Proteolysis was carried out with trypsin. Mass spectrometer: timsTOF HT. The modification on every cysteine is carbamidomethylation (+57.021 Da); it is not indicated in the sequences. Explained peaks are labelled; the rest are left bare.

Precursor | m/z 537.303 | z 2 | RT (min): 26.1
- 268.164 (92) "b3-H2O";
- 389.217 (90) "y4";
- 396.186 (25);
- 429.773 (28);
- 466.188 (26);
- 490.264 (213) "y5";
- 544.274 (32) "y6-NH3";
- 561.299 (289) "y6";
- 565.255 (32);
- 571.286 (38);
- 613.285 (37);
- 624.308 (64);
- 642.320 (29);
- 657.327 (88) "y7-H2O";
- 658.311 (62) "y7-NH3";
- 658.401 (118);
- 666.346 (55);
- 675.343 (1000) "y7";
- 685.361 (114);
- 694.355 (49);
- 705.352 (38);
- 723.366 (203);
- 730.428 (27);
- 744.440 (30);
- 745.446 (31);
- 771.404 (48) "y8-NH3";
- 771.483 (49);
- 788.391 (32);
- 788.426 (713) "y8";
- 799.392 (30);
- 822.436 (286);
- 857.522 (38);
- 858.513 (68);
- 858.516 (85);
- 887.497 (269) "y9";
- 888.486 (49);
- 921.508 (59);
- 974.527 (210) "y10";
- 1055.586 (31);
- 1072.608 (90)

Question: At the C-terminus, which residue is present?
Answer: K, lysine.

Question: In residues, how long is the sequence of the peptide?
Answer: 11 residues in total.

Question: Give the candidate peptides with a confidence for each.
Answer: VSVLNATGNAK
Posterior probability: 0.99